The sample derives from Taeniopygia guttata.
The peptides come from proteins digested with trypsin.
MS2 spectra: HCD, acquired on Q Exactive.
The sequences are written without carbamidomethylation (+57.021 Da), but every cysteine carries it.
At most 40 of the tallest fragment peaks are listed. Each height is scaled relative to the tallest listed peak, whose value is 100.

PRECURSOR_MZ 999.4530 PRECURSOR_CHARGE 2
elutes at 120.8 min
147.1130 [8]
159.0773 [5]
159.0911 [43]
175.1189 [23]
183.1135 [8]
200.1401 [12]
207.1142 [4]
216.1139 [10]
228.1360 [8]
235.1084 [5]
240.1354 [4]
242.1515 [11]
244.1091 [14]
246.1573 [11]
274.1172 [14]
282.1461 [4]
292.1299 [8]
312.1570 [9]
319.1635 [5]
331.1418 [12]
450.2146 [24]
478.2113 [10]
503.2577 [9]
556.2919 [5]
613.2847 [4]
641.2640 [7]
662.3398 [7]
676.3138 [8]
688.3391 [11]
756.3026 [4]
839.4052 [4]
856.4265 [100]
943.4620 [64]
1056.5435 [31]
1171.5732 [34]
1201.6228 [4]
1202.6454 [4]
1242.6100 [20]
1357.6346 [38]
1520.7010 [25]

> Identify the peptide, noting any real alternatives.
FSGWYDADLSPAGQQEAR - 99%

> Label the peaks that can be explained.
immonium W 159.0911, y1 175.1189, a2 207.1142, int. GW-CO 216.1139, b2 235.1084, int. GW 244.1091, y2 246.1573, b3-H2O 274.1172, b3 292.1299, int. SGW 331.1418, a4 450.2146, b4 478.2113, y4 503.2577, y6 688.3391, b6 756.3026, y8-NH3 839.4052, y8 856.4265, y9 943.4620, y10 1056.5435, y11 1171.5732, y12 1242.6100, y13 1357.6346, y14 1520.7010

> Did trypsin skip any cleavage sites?
It has none.

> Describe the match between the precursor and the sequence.
Taking 999.4530 as the calculated m/z, the error equals 0.0 ppm.

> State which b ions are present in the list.
b2, b3, b4 and b6.

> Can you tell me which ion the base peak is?
m/z 856.4265 corresponds to y8, i.e. the last 8 residues (PAGQQEAR), charge 1+.